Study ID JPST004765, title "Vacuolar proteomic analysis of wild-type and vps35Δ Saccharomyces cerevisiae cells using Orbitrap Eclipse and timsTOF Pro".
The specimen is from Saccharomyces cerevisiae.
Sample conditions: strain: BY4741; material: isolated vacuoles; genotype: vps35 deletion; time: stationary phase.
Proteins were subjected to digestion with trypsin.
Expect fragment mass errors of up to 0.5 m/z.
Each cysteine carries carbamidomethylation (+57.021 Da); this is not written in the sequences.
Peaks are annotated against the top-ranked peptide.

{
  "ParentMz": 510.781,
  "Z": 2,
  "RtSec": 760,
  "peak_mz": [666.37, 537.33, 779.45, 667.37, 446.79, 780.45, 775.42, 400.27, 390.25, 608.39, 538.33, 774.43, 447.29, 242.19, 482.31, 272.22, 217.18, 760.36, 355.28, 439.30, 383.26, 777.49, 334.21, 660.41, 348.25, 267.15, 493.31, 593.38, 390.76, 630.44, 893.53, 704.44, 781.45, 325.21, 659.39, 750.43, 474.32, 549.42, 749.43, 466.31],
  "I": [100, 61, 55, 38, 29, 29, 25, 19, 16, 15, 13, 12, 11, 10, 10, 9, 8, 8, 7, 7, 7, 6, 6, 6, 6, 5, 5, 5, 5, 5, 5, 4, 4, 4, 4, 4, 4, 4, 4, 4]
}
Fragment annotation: 272.22 y2 +PR; 400.27 y3 +Q; 537.33 y4 +H; 666.37 y5 +E; 779.45 y6 +I; 390.25 y6^2; 446.79 y7^2 +L; 482.31 y8^2 +A; 242.19 b3 +GAL; 355.28 b4 +I; 749.43 b7 +EHQ; 383.26 y3-NH3; 466.31 b5-H2O; 593.38 a6; 538.33 y4 13C; 667.37 y5 13C; 780.45 y6 13C
Putative peptide: GALIEHQPR (near certain, 99%)
Modified residues: none; Formula: C44H73N15O13; Monoisotopic mass: 1019.5512 Da; Share of listed intensity explained: 71%; Backbone bonds with an ion: 7 of 8; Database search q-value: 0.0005; Neutral mass: 1019.547 Da; Termini: one end was not made by the enzyme; Residues whose order the peaks leave open: P8-R9